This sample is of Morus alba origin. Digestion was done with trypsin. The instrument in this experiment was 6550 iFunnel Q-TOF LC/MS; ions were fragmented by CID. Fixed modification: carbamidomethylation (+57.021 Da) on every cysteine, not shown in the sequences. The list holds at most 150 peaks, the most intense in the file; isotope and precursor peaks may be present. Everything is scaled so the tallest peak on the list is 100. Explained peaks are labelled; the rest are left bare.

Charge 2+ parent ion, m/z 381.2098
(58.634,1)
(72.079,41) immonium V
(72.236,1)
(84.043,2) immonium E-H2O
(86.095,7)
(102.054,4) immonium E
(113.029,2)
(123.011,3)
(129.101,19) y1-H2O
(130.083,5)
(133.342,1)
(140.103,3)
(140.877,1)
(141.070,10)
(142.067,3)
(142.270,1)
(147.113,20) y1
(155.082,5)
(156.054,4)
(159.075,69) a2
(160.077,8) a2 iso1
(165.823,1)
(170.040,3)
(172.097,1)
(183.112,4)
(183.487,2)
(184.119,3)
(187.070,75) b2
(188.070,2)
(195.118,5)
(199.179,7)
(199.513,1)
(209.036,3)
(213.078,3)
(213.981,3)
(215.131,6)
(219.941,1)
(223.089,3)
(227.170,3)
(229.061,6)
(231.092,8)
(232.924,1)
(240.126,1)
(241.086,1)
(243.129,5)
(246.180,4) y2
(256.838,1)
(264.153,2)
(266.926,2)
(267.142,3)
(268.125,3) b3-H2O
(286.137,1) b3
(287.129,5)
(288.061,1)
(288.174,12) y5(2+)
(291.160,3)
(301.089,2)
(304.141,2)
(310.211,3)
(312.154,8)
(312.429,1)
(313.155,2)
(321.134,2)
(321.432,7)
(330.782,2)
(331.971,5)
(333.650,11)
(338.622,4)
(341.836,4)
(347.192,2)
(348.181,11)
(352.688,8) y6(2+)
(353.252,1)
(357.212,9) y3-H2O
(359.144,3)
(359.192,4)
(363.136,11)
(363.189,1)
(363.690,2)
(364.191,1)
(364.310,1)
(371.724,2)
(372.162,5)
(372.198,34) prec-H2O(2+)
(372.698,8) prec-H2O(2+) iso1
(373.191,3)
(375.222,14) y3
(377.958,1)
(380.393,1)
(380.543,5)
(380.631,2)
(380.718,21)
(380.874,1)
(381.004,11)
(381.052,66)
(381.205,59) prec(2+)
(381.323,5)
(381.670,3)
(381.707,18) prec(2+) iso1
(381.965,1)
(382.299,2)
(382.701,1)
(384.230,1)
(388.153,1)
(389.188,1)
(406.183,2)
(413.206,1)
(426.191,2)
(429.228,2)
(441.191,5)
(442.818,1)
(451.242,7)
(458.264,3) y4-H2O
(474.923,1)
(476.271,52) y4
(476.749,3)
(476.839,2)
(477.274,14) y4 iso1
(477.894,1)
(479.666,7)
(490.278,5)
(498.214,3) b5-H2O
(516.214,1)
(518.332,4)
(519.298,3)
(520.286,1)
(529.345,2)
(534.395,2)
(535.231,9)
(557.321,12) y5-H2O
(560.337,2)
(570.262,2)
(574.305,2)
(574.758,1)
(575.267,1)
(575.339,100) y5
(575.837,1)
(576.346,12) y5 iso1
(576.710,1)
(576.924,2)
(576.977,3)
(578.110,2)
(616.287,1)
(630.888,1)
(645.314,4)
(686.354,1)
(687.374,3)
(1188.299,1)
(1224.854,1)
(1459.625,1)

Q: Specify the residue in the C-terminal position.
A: Residue: lysine (K).

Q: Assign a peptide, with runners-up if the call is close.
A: GEVTEVK [fairly high]

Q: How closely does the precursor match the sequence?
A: By calculation the m/z is 381.2056, which means an error of +11.0 ppm.

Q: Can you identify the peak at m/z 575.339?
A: At m/z 575.339 the ion is y5, which denotes the last 5 residues (VTEVK), charge 1+.

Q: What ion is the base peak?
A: m/z 575.339 represents y5, namely the last 5 residues (VTEVK), charge 1+.

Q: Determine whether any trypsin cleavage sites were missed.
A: None.